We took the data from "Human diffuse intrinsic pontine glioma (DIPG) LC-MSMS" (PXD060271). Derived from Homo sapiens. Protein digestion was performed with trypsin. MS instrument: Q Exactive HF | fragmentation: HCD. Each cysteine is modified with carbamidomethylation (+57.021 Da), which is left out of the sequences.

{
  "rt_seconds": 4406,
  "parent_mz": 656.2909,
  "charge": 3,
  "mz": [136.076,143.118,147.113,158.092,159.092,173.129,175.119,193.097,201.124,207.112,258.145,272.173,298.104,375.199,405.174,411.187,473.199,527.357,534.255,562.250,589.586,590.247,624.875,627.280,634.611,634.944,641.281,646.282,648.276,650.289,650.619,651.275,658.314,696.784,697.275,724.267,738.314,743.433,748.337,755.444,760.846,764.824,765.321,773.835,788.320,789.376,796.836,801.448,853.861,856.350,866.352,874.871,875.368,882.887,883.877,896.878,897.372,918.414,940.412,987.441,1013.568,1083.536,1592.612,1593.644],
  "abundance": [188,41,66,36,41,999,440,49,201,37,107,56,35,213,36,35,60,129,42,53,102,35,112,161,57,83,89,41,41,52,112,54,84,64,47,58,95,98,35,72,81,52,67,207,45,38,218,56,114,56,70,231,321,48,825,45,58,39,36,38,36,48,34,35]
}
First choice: SLGYAYVNFQQPADAER and a calcium ion in place of two protons (+37.947 Da), position not fixed by the fragments
Probability correct: 0.25
Lower-ranked matches: none in contention
Precursor neutral mass: 1965.851 Da
Fragment annotation:
136.076  imm Y
158.092  y1-NH3+
173.129  a2+
175.119  y1+
201.124  b2+
258.145  b3+
375.199  y3+
589.586  y15+++
627.280  y16+++
648.276  y11-NH3++
650.289  prec-H2O+++
650.619  prec-NH3+++
738.314  y12++
764.824  y13-H2O++
765.321  y13-NH3++
773.835  y13++
874.871  y15-H2O++
875.368  y15-NH3++
883.877  y15++
940.412  y16++